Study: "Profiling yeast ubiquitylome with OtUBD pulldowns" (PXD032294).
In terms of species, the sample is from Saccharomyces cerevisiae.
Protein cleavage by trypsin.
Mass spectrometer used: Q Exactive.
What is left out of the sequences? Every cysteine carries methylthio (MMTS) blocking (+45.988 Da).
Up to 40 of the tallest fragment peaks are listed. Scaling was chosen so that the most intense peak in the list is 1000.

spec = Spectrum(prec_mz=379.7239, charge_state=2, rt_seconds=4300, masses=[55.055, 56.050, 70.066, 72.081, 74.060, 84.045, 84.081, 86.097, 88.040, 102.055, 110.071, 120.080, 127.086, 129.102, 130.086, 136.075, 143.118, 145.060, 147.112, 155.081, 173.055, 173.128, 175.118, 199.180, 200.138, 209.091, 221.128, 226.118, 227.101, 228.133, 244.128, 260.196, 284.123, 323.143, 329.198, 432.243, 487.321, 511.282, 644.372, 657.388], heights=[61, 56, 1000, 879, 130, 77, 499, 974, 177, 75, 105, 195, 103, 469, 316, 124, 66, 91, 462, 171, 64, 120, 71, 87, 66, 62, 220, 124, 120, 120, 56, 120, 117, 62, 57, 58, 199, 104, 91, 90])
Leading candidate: DGVNLLK (confidence 70%); DGLVNLK (confidence 20%)
More than one peptide fits the precursor and some of the fragments.
Observed mass: 757.433 Da
Interpreted peaks for the first candidate: 147.112 is y1 +K | 260.196 is y2 +L | 487.321 is y4 +NL | 173.055 is b2 +DG | 129.102 is y1-18 | 130.086 is y1-17 | 88.040 is a1 | 145.060 is a2 | 244.128 is a3 | 200.138 is internal NL-28 | 228.133 is internal NL | 72.081 is immonium V | 84.081 is immonium K-17 | 86.097 is immonium L/I